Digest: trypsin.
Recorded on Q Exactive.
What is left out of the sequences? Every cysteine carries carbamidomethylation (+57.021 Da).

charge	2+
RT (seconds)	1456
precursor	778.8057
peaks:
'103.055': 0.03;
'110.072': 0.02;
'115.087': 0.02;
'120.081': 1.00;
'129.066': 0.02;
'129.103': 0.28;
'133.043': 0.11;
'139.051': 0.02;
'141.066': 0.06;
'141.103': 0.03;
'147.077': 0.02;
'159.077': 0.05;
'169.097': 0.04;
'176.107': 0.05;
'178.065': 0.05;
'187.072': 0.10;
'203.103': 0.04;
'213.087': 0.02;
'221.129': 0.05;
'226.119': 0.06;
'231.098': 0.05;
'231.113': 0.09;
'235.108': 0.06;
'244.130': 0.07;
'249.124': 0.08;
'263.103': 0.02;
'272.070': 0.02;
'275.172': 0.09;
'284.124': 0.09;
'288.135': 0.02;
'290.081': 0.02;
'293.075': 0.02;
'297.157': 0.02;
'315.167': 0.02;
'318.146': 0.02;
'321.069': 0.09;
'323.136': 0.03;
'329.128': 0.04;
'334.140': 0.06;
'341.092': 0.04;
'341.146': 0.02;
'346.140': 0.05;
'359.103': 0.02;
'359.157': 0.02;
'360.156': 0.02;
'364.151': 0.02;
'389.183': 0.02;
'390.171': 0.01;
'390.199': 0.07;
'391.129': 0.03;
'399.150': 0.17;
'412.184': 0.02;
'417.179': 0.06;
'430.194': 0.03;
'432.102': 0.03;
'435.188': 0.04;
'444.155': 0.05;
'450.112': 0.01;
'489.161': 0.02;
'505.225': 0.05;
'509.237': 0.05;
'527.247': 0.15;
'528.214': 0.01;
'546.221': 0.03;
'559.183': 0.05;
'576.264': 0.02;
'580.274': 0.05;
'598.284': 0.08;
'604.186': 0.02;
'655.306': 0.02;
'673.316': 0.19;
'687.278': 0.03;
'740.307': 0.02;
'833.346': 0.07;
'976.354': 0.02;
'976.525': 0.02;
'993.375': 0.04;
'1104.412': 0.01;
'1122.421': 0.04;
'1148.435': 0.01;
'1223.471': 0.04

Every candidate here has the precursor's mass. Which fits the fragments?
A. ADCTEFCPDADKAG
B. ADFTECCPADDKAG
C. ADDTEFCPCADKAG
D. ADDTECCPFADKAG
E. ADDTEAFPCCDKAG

It's B: ADFTECCPADDKAG. The number of matched b and y ions is 8 for A, 14 for B, 4 for C, 4 for D and 4 for E.

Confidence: near certain, 99%
Assigned peaks:
120.08	F immonium
129.07	y2-H2O
133.04	C(cam) immonium
141.10	int. PA-CO
147.08	y2
159.08	a2
169.10	int. PA
187.07	b2
203.10	int. TE-CO
213.09	int. TE-H2O
221.13	int. FT-CO
231.10	int. TE
231.11	int. FT-H2O
235.11	int. DF-CO
244.13	int. DK
249.12	int. FT
263.10	int. DF
272.07	int. EC-H2O
275.17	y3
284.12	int. PAD
290.08	int. EC
293.08	int. CC-CO
315.17	int. DKA
321.07	int. CC
329.13	int. CPA
334.14	b3
346.14	int. DFT-H2O
359.16	int. DDK
364.15	int. DFT
390.20	y4
391.13	int. TEC
399.15	int. PADD
417.18	y8²⁺
430.19	int. ADDK
432.10	int. ECC-H2O
435.19	b4
444.16	int. CPAD
450.11	int. ECC
489.16	int. CCPA
505.23	y5
527.25	int. PADDK
546.22	b5-H2O
576.26	y6
598.28	int. PADDKA
655.31	y7-H2O
673.32	y7
833.35	y8
976.35	y9-NH3
993.38	y9
1104.41	y10-H2O
1122.42	y10
1223.47	y11